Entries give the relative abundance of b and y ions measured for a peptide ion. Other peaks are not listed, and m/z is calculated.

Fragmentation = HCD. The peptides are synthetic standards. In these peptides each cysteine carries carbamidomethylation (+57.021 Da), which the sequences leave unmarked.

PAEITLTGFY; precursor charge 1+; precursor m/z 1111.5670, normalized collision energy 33
783.425|2 = b8, 726.403|2 = b7, 625.356|5 = b6, 512.271|19 = b5, 487.219|2 = y4, 411.224|32 = b4, 329.150|3 = y2, 298.140|100 = b3, 182.081|1 = y1, 169.097|20 = b2

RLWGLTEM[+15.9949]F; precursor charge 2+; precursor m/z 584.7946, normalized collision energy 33
1003.503|20 = b8, 856.468|100 = b7, 727.425|37 = b6, 626.377|59 = b5, 543.212|2 = y4, 513.293|19 = b4, 502.255|2 = b8²⁺, 456.272|16 = b3, 442.164|3 = y3, 428.737|1 = b7²⁺,
364.216|4 = b6²⁺, 313.122|40 = y2, 270.192|10 = b2, 166.086|24 = y1

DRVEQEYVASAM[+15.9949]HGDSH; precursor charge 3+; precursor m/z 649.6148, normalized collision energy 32
1248.585|3 = b11, 1190.490|1 = y11, 1177.548|3 = b10, 1090.516|10 = b9, 1027.426|8 = y10, 1019.479|21 = b8, 928.358|35 = y9, 920.411|70 = b7, 896.384|5 = b16²⁺, 857.321|22 = y8,
852.868|12 = b15²⁺, 795.354|3 = b14²⁺, 770.289|11 = y7, 766.844|2 = b13²⁺, 757.348|100 = b6, 699.252|11 = y6, 628.305|39 = b5, 552.216|28 = y5, 545.762|3 = b9²⁺, 514.217|5 = y10²⁺,
510.243|9 = b8²⁺, 500.246|13 = b4, 464.683|13 = y9²⁺, 460.709|15 = b7²⁺, 429.164|15 = y8²⁺, 415.157|24 = y4, 385.648|4 = y7²⁺, 379.177|17 = b6²⁺, 371.204|3 = b3, 358.136|3 = y3,
350.129|7 = y6²⁺, 314.656|7 = b5²⁺, 276.612|8 = y5²⁺, 272.135|4 = b2, 243.109|28 = y2, 156.077|47 = y1

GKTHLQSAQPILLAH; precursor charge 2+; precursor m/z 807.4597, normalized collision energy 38
1387.806|3 = b13, 1274.722|4 = b12, 1190.689|1 = y11, 1161.637|5 = b11, 1048.553|2 = b10, 951.501|23 = b9, 949.547|2 = y9, 823.442|8 = b8, 752.405|2 = b7, 663.419|9 = y6,
637.864|2 = b12²⁺, 581.322|8 = b11²⁺, 537.314|9 = b5, 524.780|14 = b10²⁺, 476.254|13 = b9²⁺, 453.282|8 = y4, 424.230|8 = b4, 412.225|1 = b8²⁺, 396.242|8 = y7²⁺, 340.198|13 = y3,
287.171|1 = b3, 227.114|43 = y2, 186.124|3 = b2, 156.077|100 = y1

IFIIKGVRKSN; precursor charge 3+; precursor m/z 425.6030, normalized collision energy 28
901.558|4 = y8, 788.474|15 = y7, 660.379|18 = y6, 603.357|1 = y5, 581.359|100 = y10²⁺, 507.825|88 = y9²⁺, 504.289|1 = y4, 451.283|33 = y8²⁺, 394.741|23 = y7²⁺, 374.244|3 = b3,
330.693|1 = y6²⁺, 261.160|23 = b2, 133.061|2 = y1

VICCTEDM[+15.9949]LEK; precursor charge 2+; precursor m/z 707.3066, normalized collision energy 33
1314.537|4 = y10, 1201.453|100 = y9, 1138.458|30 = b9, 1041.423|71 = y8, 881.392|79 = y7, 878.338|2 = b7, 780.344|36 = y6, 657.772|6 = y10²⁺, 651.302|32 = y5, 634.269|6 = b5,
601.230|72 = y9²⁺, 536.275|28 = y4, 521.215|7 = y8²⁺, 441.200|2 = y7²⁺, 389.239|14 = y3, 373.190|29 = b3, 276.155|31 = y2, 213.160|65 = b2, 147.113|41 = y1